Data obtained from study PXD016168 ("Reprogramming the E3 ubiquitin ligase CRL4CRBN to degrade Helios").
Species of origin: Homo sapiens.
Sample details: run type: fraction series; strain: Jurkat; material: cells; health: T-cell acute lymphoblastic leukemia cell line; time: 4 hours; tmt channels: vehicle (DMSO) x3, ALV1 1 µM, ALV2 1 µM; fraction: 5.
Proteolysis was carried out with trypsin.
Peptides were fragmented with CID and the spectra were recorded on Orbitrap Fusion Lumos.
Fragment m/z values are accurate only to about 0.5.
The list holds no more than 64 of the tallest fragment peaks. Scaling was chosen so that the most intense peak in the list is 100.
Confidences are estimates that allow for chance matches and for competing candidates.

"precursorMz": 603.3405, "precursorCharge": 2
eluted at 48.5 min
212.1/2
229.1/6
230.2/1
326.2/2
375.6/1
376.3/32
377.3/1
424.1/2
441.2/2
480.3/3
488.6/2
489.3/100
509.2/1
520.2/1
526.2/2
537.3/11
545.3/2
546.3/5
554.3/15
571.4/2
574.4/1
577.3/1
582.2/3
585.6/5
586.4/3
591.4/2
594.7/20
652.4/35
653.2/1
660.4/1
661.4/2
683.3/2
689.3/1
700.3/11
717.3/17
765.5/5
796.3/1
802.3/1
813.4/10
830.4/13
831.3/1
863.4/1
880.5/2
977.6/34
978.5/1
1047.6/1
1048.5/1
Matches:
1. NNPDLYLK[TMT6plex] - secure
Modified residues: a TMT 6/10/11-plex tag on K8
Molecular formula: C52[13C]4H89N12[15N]O16
Intensity explained: 90%
Protein: Deoxyribonuclease TATDN1 (TATDN1, Q6P1N9)
Observed mass: 1204.666 Da
Residues the ladder does not order: none
Fragment ions: b2-NH3 at 212.1; b2 at 229.1; b3 at 326.2; y1 at 376.3; y1 M+1 at 377.3; b4-NH3 at 424.1; b4 at 441.2; y6-H2O(2+) at 480.3; y2 at 489.3; a5 at 526.2; b5-NH3 or y7-H2O(2+) at 537.3; y7(2+) at 546.3; b5 at 554.3; precursor-H2O(2+) at 594.7; y3 at 652.4; y3 M+1 at 653.2; b6-NH3 at 700.3; b6 at 717.3; y4 at 765.5; b7-NH3 at 813.4; b7 at 830.4; b7 M+1 at 831.3; y5 at 880.5; y6 at 977.6; y6 M+1 at 978.5